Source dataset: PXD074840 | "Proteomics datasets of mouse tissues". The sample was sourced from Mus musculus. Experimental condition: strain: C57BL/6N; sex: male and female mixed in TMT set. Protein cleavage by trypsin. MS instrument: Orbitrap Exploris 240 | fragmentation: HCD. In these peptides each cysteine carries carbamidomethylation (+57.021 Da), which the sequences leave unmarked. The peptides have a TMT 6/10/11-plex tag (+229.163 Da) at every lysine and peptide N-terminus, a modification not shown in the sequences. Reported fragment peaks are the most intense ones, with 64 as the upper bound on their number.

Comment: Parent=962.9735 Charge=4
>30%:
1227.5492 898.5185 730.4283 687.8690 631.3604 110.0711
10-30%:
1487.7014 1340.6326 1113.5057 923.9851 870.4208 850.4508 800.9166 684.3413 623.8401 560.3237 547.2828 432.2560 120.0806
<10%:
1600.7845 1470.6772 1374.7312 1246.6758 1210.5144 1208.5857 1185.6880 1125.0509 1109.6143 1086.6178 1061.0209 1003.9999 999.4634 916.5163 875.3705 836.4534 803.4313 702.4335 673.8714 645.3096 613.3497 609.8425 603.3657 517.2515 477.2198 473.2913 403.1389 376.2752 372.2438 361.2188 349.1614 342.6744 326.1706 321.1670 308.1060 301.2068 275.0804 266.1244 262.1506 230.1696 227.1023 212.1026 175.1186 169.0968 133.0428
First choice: AATSAVPAPNHQPEVFCNQIFINNEWHDAVSR (99%)
Theoretical neutral mass: 3847.8692 Da
Bonds covered: 28 of 31
From protein: Aldehyde dehydrogenase, mitochondrial (Aldh2, P47738)
Residues: 22-53
Protein's organism: Mus musculus
Measured neutral mass: 3847.865 Da
Termini: one end was not made by the enzyme
Residues whose order the peaks leave open: P7-A8, P9-N10, P13-E14
Fragment assignments: 110.0711 (Imm-H), 120.0806 (Imm-F), 133.0428 (Imm-C(cam)), 169.0968 (int(PA)), 175.1186 (y(1)), 212.1026 (int(PN)), 227.1023 (int(PE)), 230.1696 (tag ion), 262.1506 (y(2)), 266.1244 (int(HQ)), 275.0804 (int(CN)), 301.2068 (b(1)), 308.1060 (int(FC)), 326.1706 (int(PEV)), 342.6744 (y(6)(2+)), 349.1614 (int(PNH)), 361.2188 (y(3)), 372.2438 (b(2)), 403.1389 (int(CNQ)), 432.2560 (y(4)), 473.2913 (b(3)), 477.2198 (int(PNHQ)), 517.2515 (int(PAPNH)), 547.2828 (y(5)), 560.3237 (b(4)), 603.3657 (a(5)), 613.3497 (b(5)-H2O), 623.8401 (b(11)(2+)), 631.3604 (b(5)), 645.3096 (int(PAPNHQ)), 684.3413 (y(6)), 687.8690 (b(12)(2+)), 702.4335 (a(6)), 730.4283 (b(6)), 800.9166 (b(14)(2+)), 850.4508 (b(15)(2+)), 870.4208 (y(7)), 898.5185 (b(8)), 923.9851 (b(16)(2+)), 999.4634 (y(8)), 1003.9999 (b(17)(2+)), 1061.0209 (b(18)(2+)), 1109.6143 (b(10)), 1113.5057 (y(9)), 1125.0509 (b(19)(2+)), 1210.5144 (y(10)-NH3), 1227.5492 (y(10)), 1246.6758 (b(11)), 1340.6326 (y(11)), 1374.7312 (b(12)), 1470.6772 (y(12)-NH3), 1487.7014 (y(12)), 1600.7845 (y(13))